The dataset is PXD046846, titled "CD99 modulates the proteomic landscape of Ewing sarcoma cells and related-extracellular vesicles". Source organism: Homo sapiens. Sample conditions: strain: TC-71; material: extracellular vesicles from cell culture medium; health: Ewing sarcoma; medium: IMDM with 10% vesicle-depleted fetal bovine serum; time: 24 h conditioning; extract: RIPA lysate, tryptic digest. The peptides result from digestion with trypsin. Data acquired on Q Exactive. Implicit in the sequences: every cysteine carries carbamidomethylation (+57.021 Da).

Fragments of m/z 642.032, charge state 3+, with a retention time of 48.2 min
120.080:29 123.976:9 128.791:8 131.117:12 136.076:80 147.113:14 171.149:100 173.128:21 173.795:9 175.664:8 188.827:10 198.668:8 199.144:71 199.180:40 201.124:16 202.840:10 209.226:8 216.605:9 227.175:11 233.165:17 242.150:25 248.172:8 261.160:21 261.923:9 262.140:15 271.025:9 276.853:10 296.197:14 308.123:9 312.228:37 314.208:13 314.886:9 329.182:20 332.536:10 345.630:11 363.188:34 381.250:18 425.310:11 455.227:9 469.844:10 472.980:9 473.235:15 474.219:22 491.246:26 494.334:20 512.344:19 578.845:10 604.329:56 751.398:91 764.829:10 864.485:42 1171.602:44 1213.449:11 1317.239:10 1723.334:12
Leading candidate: VVLISLQSGYLFIQTDK
Confidence: almost certain
Chemical formula: C90H146N20O26
Calculated monoisotopic mass: 1923.0717 Da
Residues the ladder does not order: L6-Q7, S8-Y10
Fragment matches:
- F immonium, 120.080
- Y immonium, 136.076
- y1, 147.113
- a2, 171.149
- internal-IS-28, 173.128
- b2, 199.144
- internal-LI-28, 199.180
- internal-IS, 201.124
- internal-LI, 227.175
- internal-LF-28, 233.165
- internal-LQ, 242.150
- internal-LF, 261.160
- y2, 262.140
- internal-LIS-18, 296.197
- internal-SGY, 308.123
- b3, 312.228
- internal-LIS, 314.208
- internal-SLQ, 329.182
- y3, 363.188
- b4, 425.310
- y4-18, 473.235
- y4-17, 474.219
- y4, 491.246
- b5-18, 494.334
- b5, 512.344
- y5, 604.329
- y6, 751.398
- y7, 864.485
- y10, 1171.602